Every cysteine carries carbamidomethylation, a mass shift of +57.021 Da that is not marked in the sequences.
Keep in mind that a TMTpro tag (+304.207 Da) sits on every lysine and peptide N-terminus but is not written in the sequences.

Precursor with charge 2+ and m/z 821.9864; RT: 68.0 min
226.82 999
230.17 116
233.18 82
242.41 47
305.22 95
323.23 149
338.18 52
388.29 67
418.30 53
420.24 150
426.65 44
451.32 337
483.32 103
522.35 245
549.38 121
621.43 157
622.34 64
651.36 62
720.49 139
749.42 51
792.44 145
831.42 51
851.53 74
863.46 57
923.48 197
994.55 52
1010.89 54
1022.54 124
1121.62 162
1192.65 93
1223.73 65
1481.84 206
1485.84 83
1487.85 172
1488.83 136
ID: DTTGLMVVAK, probability 99%
Precursor error: -2.3 ppm
Intensity explained: 44%
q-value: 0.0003
Neutral mass: 1641.958 Da
Order not shown by the fragments: G4-L5
Matched peaks:
305.22  cleaved tag
420.24  b1
451.32  y1
522.35  y2
621.43  y3
622.34  b3
720.49  y4
792.44  b5
851.53  y5
923.48  b6
994.55  a7
1022.54  b7
1121.62  b8
1192.65  b9
1223.73  y9

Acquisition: The sample was digested using trypsin. These spectra were measured on Orbitrap Fusion Lumos.